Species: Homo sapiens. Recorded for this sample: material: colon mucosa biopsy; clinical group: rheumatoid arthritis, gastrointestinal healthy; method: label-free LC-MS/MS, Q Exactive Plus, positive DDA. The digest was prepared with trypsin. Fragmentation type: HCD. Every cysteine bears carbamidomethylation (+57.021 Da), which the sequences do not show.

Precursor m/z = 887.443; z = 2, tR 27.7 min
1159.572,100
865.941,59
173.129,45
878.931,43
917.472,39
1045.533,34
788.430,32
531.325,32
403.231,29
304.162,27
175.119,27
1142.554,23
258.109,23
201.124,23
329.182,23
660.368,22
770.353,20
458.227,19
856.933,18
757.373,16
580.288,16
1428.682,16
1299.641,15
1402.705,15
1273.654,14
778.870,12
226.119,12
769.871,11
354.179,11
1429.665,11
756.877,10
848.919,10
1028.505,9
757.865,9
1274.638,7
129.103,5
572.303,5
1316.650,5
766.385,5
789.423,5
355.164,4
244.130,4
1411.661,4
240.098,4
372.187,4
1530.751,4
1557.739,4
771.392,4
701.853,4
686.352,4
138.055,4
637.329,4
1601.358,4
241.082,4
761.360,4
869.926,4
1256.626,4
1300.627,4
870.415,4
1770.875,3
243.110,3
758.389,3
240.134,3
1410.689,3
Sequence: SLQER[+0.9840]NQEQEKVER, probability 99%
Elemental formula: C71H120N24O29; Monoisotopic mass: 1772.8653 Da; Bonds covered: 12 of 13; Neutral mass: 1772.871 Da
Identified fragments: 175.12 = y1 | 304.16 = y2 | 403.23 = y3 | 531.33 = y4 | 660.37 = y5 | 788.43 = y6 | 917.47 = y7 | 1045.53 = y8 | 1159.57 = y9 | 580.29 = y9++ | 1316.65 = y10 | 201.12 = b2 | 329.18 = b3 | 458.23 = b4 | 1028.51 = y8-NH3 | 1142.55 = y9-NH3 | 1299.64 = y10-NH3 | 1428.68 = y11-NH3 | 778.87 = y12-NH3++ | 173.13 = a2 | 878.93 = p-NH3++ | 240.10 = internal QE-H2O | 243.11 = internal NQ | 258.11 = internal QE